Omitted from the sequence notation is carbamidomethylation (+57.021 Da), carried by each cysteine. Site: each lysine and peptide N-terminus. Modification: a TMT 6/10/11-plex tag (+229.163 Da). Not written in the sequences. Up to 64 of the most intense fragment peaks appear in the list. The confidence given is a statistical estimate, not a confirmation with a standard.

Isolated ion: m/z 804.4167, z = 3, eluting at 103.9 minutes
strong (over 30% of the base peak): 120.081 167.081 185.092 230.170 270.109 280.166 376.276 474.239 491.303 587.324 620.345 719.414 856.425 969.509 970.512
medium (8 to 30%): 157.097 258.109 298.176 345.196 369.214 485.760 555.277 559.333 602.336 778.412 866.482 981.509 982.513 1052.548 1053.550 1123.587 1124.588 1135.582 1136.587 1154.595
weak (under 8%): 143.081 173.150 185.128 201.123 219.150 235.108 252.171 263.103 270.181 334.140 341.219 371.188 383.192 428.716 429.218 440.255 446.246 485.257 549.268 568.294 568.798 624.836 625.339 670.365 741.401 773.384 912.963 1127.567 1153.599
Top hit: none found

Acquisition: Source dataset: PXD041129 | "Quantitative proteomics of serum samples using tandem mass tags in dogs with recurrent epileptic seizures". Source organism: Canis lupus. Sample details: material: serum. Protease used: trypsin. Tandem mass spectra were obtained on Q Exactive.